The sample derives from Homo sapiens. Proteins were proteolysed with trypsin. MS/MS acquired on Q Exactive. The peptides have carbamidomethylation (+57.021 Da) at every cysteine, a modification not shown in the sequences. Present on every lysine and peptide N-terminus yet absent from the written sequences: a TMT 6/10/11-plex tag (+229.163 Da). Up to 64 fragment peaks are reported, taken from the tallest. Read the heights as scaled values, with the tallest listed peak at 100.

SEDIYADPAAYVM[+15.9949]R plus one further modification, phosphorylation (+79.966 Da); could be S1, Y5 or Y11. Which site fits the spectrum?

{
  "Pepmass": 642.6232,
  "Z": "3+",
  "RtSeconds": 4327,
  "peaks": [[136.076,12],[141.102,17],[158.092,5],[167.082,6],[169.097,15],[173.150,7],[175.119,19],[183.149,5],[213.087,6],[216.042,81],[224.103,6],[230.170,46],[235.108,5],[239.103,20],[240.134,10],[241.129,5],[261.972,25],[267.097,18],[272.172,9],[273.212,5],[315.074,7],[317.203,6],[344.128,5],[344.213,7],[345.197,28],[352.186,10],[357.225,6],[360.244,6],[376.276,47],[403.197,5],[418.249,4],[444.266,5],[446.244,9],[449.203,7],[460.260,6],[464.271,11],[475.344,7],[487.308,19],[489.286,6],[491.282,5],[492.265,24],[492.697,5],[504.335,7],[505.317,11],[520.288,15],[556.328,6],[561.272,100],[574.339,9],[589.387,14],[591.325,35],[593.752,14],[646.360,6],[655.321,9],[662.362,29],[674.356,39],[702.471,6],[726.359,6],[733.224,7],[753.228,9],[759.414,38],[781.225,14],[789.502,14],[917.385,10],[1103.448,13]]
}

The site is Y5, and the peptide is written SEDIY[+79.9663]ADPAAYVM[+15.9949]R. Y5 fits b2 at 446.244, b3 at 561.272 and b4 at 674.356; the alternative, S1, fails to. What is seen for y5 at 655.321, b5 at 917.385 and b7 at 1103.448 fits Y5 and does not fit Y11.

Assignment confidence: 99%
Fragment matches: 175.119 y1; 655.321 y5; 726.359 y6; 317.203 b1; 446.244 b2; 561.272 b3; 674.356 b4; 917.385 b5; 1103.448 b7; 158.092 y1-NH3; 357.225 y3-CH4SO; 520.288 y4-CH4SO; 591.325 y5-CH4SO; 662.362 y6-CH4SO; 759.414 y7-CH4SO; 418.249 a2; 646.360 a4; 240.134 internal PAA; 403.197 internal PAAY; 136.076 immonium Y; 216.042 immonium Y(ph); 230.170 intact tag